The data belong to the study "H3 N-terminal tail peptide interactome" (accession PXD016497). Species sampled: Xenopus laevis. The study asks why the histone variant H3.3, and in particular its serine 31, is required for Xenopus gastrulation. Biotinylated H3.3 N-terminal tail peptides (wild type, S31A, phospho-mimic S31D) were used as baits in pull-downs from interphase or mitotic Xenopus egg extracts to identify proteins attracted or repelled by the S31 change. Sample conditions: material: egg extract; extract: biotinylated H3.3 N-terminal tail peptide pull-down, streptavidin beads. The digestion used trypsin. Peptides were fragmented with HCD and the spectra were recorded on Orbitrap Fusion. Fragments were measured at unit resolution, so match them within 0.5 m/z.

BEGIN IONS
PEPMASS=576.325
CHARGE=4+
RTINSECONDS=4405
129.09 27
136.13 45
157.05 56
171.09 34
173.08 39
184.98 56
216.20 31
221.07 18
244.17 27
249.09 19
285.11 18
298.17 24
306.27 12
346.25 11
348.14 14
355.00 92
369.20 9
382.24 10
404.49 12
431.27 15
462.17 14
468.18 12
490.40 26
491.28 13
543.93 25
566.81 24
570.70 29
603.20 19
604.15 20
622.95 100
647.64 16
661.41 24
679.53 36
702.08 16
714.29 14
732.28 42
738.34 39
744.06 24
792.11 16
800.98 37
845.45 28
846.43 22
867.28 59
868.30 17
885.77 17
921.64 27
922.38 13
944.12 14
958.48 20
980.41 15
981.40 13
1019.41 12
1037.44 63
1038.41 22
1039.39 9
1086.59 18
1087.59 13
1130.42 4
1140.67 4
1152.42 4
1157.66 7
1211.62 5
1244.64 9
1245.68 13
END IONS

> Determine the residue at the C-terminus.
K = lysine.

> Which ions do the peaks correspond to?
y(3) = 431.27, y(3)(2+) = 216.20, y(5) = 661.41, y(6) = 732.28, y(7) = 845.45, y(8) = 958.48, y(10) = 1086.59, y(10)(2+) = 543.93, y(11) = 1157.66, y(12) = 1244.64, y(12)(2+) = 622.95, y(13)(2+) = 679.53, y(14)(2+) = 744.06, y(15)(2+) = 800.98, y(17)(2+) = 885.77, y(18)(2+) = 921.64, b(2) = 184.98, b(3) = 298.17, b(6) = 603.20, y(1)-H2O = 129.09, y(6)-H2O = 714.29, y(11)-NH3 = 1140.67, y(15)-H2O(2+) = 792.11, a(2) = 157.05, imm Y = 136.13, y(10) M+1 = 1087.59

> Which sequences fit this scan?
ALLYAAVNELSAGALLADDRKK
Certainty: high

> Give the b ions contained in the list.
b2, b3 and b6.

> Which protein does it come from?
Tetratricopeptide repeat protein 37 (ttc37, Q6DFB8), residues 1232 to 1253; the same sequence is also encoded elsewhere (other genes: 2).

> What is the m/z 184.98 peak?
The identity of the m/z 184.98 peak is b(2): the first 2 residues (AL), charge 1+.

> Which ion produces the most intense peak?
What appears at m/z 622.95 is y(12)(2+), namely the last 12 residues (SAGALLADDRKK), charge 2+.